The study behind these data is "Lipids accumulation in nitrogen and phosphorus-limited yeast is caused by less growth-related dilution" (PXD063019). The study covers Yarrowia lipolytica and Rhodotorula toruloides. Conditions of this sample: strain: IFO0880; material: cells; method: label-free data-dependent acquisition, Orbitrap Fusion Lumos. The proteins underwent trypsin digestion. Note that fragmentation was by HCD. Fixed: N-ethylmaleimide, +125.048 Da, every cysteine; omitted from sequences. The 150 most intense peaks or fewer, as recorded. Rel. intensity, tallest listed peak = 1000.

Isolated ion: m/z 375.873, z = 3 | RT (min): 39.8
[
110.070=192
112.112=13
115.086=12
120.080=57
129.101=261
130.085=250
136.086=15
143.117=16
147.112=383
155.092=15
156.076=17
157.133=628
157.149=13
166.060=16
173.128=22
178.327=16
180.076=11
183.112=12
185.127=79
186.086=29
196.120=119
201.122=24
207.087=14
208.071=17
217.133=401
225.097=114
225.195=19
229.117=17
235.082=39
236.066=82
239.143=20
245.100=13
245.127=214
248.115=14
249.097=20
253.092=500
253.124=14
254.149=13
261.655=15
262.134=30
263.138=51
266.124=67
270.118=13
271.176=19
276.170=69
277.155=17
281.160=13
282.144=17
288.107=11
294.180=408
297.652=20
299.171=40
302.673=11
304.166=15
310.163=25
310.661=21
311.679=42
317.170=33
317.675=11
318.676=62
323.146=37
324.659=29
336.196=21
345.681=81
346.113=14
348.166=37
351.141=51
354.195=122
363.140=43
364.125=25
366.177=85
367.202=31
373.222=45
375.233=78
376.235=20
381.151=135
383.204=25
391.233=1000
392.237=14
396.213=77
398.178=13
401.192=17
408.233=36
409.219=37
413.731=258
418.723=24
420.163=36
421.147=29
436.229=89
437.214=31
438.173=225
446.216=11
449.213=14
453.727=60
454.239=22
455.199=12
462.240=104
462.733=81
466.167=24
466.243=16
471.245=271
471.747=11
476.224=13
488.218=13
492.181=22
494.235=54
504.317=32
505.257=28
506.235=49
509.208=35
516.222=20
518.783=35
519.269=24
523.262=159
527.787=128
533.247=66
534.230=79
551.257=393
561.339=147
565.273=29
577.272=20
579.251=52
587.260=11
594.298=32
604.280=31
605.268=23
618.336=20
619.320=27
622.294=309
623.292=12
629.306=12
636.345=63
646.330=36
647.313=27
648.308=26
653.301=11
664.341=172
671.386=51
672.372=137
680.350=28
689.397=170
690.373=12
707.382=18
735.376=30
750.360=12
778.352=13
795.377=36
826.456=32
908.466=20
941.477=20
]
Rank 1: ALDHQGIPFK
Match confidence: 0.99
Modified residues: none
Bond coverage: 9 of 9
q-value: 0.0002
Measured neutral mass: 1124.597 Da
Stretches of unproven order: none
Fragment matches: 110.07 = H immonium; 120.08 = F immonium; 129.10 = y(1)-H2O+; 130.09 = y(1)-NH3+; 147.11 = y(1)+; 157.13 = a(2)+; 185.13 = b(2)+; 186.09 = internal-QG; 196.12 = y(3)++; 201.12 = internal-LD-CO; 217.13 = internal-PF-CO; 225.10 = internal-DH-CO; 229.12 = internal-LD; 245.13 = internal-PF; 253.09 = internal-DH; 266.12 = internal-HQ; 276.17 = y(2)-H2O+; 277.16 = y(2)-NH3+; 282.14 = b(3)-H2O+; 294.18 = y(2)+; 299.17 = internal-QGI; 323.15 = internal-HQG; 366.18 = internal-LDH; 373.22 = y(3)-H2O+; 381.15 = internal-DHQ; 391.23 = y(3)+; 392.24 = y(3)+ isotope; 409.22 = a(4)+; 413.73 = y(7)++; 436.23 = internal-HQGI; 437.21 = b(4)+; 438.17 = internal-DHQG; 462.24 = y(8)-H2O++; 462.73 = y(8)-NH3++; 471.25 = y(8)++; 471.75 = y(8)++ isotope; 494.24 = internal-LDHQ; 504.32 = y(4)+; 518.78 = y(9)-H2O++; 519.27 = y(9)-NH3++; 527.79 = y(9)++; 561.34 = y(5)+; 565.27 = b(5)+; 594.30 = a(6)+; 604.28 = b(6)-H2O+; 605.27 = b(6)-NH3+; 622.29 = b(6)+; 623.29 = b(6)+ isotope; 672.37 = y(6)-NH3+; 689.40 = y(6)+; 707.38 = a(7)+; 735.38 = b(7)+; 826.46 = y(7)+; 941.48 = y(8)+